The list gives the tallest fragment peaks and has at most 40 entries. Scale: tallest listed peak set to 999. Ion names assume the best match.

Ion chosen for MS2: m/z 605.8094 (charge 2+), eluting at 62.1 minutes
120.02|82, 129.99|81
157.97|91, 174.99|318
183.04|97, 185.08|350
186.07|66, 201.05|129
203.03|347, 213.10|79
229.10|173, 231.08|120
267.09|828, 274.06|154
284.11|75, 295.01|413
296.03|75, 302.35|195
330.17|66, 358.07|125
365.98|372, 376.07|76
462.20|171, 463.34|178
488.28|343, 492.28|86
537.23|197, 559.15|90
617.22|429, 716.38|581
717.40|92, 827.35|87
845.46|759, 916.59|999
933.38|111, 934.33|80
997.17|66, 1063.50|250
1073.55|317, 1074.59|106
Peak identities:
* 174.99 = y1+
* 488.28 = y4+
* 617.22 = y5+
* 716.38 = y6+
* 845.46 = y7+
* 916.59 = y8+
* 1063.50 = y9+
* 295.01 = b2+
* 365.98 = b3+
* 157.97 = y1-NH3+
* 827.35 = y7-H2O+
* 267.09 = a2+
* 717.40 = y6+ isotope
Possible peptides:
1. M[Oxidation]FAEVESIIR - 0.99
Modifications: oxidation on M1
Cleavages seen: 7 of 9
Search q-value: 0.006

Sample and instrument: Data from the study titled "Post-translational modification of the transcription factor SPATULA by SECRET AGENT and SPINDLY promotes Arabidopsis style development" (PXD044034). The material is from Arabidopsis thaliana. Sample conditions: material: inflorescence. The peptides result from digestion with trypsin. Setup: Orbitrap Fusion, HCD. Low-resolution MS/MS; allow 0.5 m/z on fragment masses.